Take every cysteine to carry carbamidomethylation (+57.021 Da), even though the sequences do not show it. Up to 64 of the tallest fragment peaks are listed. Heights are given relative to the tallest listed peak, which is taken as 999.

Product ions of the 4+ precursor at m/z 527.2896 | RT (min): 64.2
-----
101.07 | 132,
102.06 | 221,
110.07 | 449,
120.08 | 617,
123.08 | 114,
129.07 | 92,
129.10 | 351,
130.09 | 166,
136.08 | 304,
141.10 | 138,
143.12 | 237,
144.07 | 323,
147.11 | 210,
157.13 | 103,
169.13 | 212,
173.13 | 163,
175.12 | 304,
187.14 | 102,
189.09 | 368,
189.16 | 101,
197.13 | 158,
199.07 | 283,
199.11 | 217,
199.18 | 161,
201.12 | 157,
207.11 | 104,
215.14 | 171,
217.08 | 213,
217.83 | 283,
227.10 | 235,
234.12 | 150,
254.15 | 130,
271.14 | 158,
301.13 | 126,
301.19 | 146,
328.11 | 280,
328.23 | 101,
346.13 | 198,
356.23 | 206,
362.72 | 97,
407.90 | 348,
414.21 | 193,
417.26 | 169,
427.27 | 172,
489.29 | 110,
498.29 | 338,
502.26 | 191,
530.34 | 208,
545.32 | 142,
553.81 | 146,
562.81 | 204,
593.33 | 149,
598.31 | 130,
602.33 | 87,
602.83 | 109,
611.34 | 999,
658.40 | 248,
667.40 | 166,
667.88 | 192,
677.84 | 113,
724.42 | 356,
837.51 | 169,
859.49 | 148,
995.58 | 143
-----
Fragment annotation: y1 (175.12); y2 (417.26); y3 (530.34); y4 (667.40); y5 (724.42); y5^2 (362.72); y6 (837.51); y8 (995.58); y8^2 (498.29); y9^2 (562.81); y10^2 (611.34); y10^3 (407.90); y11^2 (667.88); b2 (217.08); b3 (346.13); y8-H2O^2 (489.29); y9-H2O^2 (553.81); y10-H2O^2 (602.33); b2-H2O (199.07); b3-H2O (328.11); a2 (189.09); internal TL-CO (187.14); internal TL-H2O (197.13); internal PE-CO (199.11); internal TL (215.14); internal PE (227.10); internal K[GG]L-CO (328.23); internal K[GG]L (356.23); internal LAK[GG] (427.27); immonium E (102.06); immonium H (110.07); y10-H2O^2+i (602.83)
Peptide call: DTELAK[GG]LPEGTLGHIK[GG]R
Confidence: strong
Alternatives: none
PTMs: a diglycine remnant of ubiquitin on K6 and a diglycine remnant of ubiquitin on K16
Formula: C90H152N28O30
Calculated mass: 2105.1229 Da
Precursor mass error: +3.0 ppm
Explained intensity: 56%
Precursor neutral mass: 2105.129 Da
Residues the ladder does not order: D1-T2, L4-K6, G10-T11

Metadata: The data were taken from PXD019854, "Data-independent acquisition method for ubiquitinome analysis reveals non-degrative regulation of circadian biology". The sample derives from Homo sapiens. Proteins were cut into peptides with trypsin. Instrument: Q Exactive (fragmentation by HCD).